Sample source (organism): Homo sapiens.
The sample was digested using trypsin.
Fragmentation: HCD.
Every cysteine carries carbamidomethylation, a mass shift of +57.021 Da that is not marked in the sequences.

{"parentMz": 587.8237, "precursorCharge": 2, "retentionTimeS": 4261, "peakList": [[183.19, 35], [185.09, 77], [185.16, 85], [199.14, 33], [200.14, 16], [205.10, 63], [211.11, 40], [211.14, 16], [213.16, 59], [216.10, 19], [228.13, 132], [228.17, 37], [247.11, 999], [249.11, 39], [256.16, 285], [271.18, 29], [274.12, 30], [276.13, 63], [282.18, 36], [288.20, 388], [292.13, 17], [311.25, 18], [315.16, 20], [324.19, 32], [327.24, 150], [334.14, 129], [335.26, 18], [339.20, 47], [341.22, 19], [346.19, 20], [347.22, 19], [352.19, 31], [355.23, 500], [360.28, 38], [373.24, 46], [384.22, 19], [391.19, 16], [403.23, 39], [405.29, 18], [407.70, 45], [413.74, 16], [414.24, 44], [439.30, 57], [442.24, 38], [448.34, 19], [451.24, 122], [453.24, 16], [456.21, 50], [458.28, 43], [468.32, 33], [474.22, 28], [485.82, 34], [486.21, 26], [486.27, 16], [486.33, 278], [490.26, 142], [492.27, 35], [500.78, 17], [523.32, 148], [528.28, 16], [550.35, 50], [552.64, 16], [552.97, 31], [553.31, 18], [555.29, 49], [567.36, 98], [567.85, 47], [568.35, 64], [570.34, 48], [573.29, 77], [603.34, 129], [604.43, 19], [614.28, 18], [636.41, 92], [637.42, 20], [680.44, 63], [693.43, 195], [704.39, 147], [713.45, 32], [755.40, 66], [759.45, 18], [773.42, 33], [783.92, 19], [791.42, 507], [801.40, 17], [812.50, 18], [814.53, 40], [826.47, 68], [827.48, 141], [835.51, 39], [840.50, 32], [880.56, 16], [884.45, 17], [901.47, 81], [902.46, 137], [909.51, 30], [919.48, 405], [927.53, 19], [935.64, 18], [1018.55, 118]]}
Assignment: [Carbamyl]-LVQSTLSDLR
Estimated probability: 0.99
Mods: carbamylation on the N-terminus; Calculated mass: 1173.6354 Da; Intensity explained: 34%; Measured neutral mass: 1173.633 Da; Stretches of unproven order: L9-R10
Peak annotations:
m/z 228.17: a2
m/z 256.16: b2
m/z 271.18: y2-NH3
m/z 288.20: y2
m/z 315.16: int(VQS)
m/z 384.22: b3
m/z 403.23: y3
m/z 451.24: y8-H2O^2
m/z 453.24: b4-H2O
m/z 490.26: y4
m/z 500.78: y9-H2O^2
m/z 603.34: y5
m/z 704.39: y6
m/z 773.42: y7-H2O
m/z 791.42: y7
m/z 901.47: y8-H2O
m/z 902.46: y8-NH3
m/z 919.48: y8
m/z 1018.55: y9